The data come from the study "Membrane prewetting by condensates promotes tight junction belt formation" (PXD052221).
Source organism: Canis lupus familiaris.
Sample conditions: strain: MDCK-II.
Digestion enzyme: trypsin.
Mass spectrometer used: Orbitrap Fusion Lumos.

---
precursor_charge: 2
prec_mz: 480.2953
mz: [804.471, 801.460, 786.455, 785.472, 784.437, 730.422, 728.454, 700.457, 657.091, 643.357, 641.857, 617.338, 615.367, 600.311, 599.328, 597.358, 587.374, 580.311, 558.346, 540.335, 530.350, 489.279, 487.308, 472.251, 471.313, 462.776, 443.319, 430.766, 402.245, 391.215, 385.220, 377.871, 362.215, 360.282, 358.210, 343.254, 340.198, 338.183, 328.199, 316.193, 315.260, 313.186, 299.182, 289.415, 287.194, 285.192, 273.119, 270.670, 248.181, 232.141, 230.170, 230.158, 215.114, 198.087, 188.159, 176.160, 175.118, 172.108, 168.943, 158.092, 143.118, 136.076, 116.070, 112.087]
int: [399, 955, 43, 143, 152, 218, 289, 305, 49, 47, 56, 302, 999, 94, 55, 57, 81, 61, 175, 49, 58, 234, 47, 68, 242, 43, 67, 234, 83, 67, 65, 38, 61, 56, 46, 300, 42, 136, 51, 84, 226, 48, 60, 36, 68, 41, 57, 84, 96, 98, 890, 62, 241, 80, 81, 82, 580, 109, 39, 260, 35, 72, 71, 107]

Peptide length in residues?
Length: 7 residues.

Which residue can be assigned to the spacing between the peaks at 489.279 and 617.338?
The gap amounts to 128.059; the matching residue is glutamine (Q) at residue mass 128.059.

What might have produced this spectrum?
[+229.1629]-LQSGIGR
Conf.: almost certain
Lower-ranked matches: none in contention

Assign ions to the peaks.
175.118 -> y1, 232.141 -> y2, 402.245 -> y4, 489.279 -> y5, 617.338 -> y6, 343.254 -> b1, 471.313 -> b2, 558.346 -> b3, 615.367 -> b4, 728.454 -> b5, 785.472 -> b6, 158.092 -> y1-NH3, 215.114 -> y2-NH3, 328.199 -> y3-NH3, 385.220 -> y4-NH3, 472.251 -> y5-NH3, 599.328 -> y6-H2O, 600.311 -> y6-NH3, 540.335 -> b3-H2O, 597.358 -> b4-H2O, 315.260 -> a1, 443.319 -> a2, 530.350 -> a3, 587.374 -> a4, 700.457 -> a5, 273.119 -> int. QSG, 112.087 -> R-NH3 immonium, 230.170 -> tag ion